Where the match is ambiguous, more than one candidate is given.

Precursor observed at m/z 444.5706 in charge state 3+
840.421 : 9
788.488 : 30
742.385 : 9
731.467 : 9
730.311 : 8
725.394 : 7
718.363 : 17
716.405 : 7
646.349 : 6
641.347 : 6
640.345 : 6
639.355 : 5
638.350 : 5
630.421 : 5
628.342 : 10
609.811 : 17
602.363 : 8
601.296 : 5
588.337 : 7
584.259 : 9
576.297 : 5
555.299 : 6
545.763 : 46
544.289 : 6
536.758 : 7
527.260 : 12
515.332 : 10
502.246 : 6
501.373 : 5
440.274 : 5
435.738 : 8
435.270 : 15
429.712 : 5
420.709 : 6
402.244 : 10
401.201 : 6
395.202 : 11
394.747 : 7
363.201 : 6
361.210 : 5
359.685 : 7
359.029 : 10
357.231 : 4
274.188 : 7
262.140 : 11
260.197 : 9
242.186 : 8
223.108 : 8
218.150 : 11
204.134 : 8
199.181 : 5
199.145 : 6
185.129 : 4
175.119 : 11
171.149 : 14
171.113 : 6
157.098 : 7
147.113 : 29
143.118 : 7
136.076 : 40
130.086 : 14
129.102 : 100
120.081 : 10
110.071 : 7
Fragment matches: immonium H = 110.07; y1-H2O = 129.10; y1-NH3 = 130.09; immonium Y = 136.08; y1 = 147.11; b2 = 242.19; y2 = 262.14; y3 = 361.21; y6++ = 363.20; b7++ = 429.71; y8++ = 502.25; y9-H2O++ = 536.76; y9++ = 545.76; y5 = 588.34; y10-NH3++ = 601.30; y10++ = 609.81; y6 = 725.39; y7 = 840.42
Plausible peptides:
1. LKSYDHNLVDK	near certain
Error: +1.4 ppm
Matched intensity: 46%
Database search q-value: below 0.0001
Organism: Cellulophaga lytica
Measured neutral mass: 1330.690 Da
Order not fixed by the main ion series: none
Likely also present: VGTEILKK, charge 2, m/z 444.28; its peaks: b2 = 157.10; y4 = 501.37; y5 = 630.42; y6 = 731.47; y7 = 788.49

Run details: Species in the dataset: Cellulophaga lytica and Pseudosulfitobacter pseudonitzschiae. Conditions of this sample: material: cells from agar colonies; medium: RMAR agar (1.2% agar). Proteins were proteolysed with trypsin. MS/MS on Orbitrap Exploris 480, fragmentation by HCD.